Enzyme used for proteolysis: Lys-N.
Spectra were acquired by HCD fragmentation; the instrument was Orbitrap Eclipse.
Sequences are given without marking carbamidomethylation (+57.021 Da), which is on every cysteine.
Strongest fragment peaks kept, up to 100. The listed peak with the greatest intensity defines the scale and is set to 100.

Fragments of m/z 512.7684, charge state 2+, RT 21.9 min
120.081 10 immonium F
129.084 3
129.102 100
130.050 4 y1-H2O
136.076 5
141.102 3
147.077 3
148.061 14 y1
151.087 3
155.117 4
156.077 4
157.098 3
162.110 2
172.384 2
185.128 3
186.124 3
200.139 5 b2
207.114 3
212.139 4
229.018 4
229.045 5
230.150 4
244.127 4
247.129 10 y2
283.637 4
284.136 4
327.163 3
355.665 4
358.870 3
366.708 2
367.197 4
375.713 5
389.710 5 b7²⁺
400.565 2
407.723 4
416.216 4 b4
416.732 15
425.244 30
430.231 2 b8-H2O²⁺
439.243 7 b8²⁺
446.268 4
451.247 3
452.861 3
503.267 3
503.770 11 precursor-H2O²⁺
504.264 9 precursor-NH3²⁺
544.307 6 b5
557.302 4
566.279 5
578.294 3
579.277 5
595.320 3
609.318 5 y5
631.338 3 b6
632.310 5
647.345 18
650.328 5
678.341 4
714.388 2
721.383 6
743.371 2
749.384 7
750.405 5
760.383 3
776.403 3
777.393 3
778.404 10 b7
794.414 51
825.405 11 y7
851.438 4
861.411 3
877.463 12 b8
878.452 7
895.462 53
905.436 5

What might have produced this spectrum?
KATDKSFVE
ID confidence: confident

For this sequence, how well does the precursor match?
The m/z calculates to 512.7691, so the error is -1.4 ppm.

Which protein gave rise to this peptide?
Myosin-11 (MYH11, P35749), residues 543 to 551; it is shared, with other genes numbering 2.

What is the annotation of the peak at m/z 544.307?
At m/z 544.307 the ion is b5, which denotes the first 5 residues (KATDK), charge 1+.